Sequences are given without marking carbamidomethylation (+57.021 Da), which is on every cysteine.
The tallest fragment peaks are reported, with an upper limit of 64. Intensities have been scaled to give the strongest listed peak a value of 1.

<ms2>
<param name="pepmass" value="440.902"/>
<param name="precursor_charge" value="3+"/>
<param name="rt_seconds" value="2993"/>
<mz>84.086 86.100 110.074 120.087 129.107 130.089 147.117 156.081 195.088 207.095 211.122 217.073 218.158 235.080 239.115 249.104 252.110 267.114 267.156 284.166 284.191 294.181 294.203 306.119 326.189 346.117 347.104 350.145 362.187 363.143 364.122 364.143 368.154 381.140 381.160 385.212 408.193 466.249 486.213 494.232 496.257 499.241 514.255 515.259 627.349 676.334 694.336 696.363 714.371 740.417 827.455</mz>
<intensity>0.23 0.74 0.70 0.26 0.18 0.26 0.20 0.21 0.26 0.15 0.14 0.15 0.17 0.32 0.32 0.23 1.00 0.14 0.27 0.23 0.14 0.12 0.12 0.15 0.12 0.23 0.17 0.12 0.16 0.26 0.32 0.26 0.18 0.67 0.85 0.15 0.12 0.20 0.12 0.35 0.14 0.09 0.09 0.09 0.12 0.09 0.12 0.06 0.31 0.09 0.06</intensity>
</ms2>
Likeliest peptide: NHEILSLETHK (near certain)
Mods: none | Chemical formula: C57H93N17O19 | Explained intensity: 38% | Cleavages seen: 7 of 10 | Order taken from the database: N1-H2, E3-I4, H10-K11
Peaks accounted for: 110.07 immonium H, 235.08 b2-NH3, 252.11 b2, 284.17 y2, 350.15 int ETH-H2O, 363.14 b3-H2O, 364.12 b3-NH3, 368.15 int ETH, 385.21 y3, 494.23 b4, 496.26 y4-H2O, 514.26 y4, 627.35 y5, 676.33 b6-H2O, 694.34 b6, 696.36 y6-H2O, 714.37 y6, 827.46 y7

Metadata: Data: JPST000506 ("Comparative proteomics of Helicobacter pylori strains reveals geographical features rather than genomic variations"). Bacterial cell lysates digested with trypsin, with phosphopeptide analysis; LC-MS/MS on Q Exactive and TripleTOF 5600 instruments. Conditions of this sample: organism: Helicobacter pylori. Digestion was done with trypsin.